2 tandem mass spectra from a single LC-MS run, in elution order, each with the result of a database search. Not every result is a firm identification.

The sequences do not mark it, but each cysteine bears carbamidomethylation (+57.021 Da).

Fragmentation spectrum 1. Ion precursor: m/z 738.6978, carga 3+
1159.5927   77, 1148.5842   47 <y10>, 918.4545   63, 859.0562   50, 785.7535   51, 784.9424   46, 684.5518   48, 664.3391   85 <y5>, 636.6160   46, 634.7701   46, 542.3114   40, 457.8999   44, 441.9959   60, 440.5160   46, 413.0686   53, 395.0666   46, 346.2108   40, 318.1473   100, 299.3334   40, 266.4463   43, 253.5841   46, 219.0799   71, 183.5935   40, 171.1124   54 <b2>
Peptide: AVVENLTDSHGEQAVNQQFK, probability 0.60 / something else, probability 0.40
Neutral mass: 2213.072 Da

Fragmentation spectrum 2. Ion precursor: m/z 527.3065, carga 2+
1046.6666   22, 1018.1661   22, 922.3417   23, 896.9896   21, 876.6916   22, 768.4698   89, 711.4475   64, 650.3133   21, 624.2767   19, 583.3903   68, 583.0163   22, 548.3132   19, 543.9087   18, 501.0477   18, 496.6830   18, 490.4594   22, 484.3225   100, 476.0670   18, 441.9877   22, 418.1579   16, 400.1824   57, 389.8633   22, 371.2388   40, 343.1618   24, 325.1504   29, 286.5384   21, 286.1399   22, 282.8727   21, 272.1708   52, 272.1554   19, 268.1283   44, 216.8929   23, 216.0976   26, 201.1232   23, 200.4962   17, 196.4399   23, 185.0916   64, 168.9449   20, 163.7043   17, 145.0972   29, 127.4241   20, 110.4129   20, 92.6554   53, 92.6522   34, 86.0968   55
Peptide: unknown
Neutral mass: 1052.598 Da

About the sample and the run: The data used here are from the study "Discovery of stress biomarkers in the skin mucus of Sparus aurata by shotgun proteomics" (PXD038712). Sample species: Sparus aurata. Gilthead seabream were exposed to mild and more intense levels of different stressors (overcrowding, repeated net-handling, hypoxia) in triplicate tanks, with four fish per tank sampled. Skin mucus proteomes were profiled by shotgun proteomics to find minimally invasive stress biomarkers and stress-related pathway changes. The sample: material: skin mucus; treatment: hypoxia. The protease here was trypsin. Tandem mass spectra were obtained on Q Exactive.